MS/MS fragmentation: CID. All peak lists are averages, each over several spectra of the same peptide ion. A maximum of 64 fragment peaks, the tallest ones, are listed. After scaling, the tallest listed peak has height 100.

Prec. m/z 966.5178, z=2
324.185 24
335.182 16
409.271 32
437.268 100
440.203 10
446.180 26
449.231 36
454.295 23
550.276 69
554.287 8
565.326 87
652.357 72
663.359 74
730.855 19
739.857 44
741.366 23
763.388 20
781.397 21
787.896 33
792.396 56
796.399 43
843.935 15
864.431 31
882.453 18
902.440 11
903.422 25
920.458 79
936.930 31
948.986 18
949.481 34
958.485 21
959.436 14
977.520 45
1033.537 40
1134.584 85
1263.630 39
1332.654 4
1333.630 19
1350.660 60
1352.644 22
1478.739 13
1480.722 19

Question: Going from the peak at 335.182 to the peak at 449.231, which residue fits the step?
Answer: That is a gap of 114.049, so it matches asparagine (N) (residue mass 114.043).

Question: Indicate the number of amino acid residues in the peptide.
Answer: Residue count: 17.

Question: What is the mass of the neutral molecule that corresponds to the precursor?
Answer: 1931.021 Da, the result of (m/z minus 1.00728) times 2.

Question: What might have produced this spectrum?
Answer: QVILQSETIQELTNTSK [99%]

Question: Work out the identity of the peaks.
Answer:
mz,ion
324.185,b3-NH3
335.182,y3
437.268,b4-NH3
446.180,QSET internal
449.231,y4
454.295,b4
550.276,y5
565.326,b5-NH3
652.357,b6-NH3
663.359,y6
730.855,y13-H2O++
739.857,y13++
781.397,b7-NH3
787.896,y14-NH3++
792.396,y7
796.399,y14++
843.935,y15-H2O++
882.453,b8-NH3
902.440,y8-H2O
903.422,y8-NH3
920.458,y8
1033.537,y9
1134.584,y10
1263.630,y11
1332.654,y12-H2O
1333.630,y12-NH3
1350.660,y12
1478.739,y13

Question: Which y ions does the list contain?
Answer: y3, y4, y5, y6, y7, y8, y9, y10, y11, y12, y13 and y14.